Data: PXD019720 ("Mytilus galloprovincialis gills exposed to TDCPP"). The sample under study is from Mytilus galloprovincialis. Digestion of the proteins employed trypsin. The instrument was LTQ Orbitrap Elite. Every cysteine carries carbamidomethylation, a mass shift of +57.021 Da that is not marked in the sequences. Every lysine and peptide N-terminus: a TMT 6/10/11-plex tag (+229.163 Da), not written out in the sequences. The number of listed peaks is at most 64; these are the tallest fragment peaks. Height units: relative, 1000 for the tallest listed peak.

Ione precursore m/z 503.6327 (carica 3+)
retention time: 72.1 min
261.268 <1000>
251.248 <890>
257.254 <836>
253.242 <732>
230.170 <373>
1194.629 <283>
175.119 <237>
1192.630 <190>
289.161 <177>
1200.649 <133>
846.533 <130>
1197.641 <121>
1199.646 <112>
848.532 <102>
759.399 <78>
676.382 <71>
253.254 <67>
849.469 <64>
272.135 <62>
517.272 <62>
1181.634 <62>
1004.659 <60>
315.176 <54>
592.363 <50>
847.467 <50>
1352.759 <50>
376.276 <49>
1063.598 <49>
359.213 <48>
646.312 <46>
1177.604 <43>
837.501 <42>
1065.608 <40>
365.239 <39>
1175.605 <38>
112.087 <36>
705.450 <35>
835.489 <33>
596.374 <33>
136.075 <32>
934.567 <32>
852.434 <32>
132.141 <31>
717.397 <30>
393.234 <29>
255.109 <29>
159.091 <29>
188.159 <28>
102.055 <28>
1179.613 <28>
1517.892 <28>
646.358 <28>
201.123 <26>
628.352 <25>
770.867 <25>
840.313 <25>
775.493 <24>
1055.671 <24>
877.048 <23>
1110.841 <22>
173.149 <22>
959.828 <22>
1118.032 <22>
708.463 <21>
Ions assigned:
y1 +R 175.119
y2 +N 289.161
y4 +VE 517.272
y5 +E 646.312
y6 +I 759.399
b1 +Y 393.234
y2-NH3 272.135
a1 365.239
immonium E 102.055
immonium R-NH3 112.087
immonium Y 136.075
cleaved tag 230.170
Ranking:
#1 YKIEVENR - 0.90
Calculated mass: 1507.8764 Da; Precursor error: -0.1 ppm; Share of listed intensity explained: 17%; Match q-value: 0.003; Protein's organism: Mytilus galloprovincialis; Measured neutral mass: 1507.876 Da; Residues the ladder does not order: V5-E6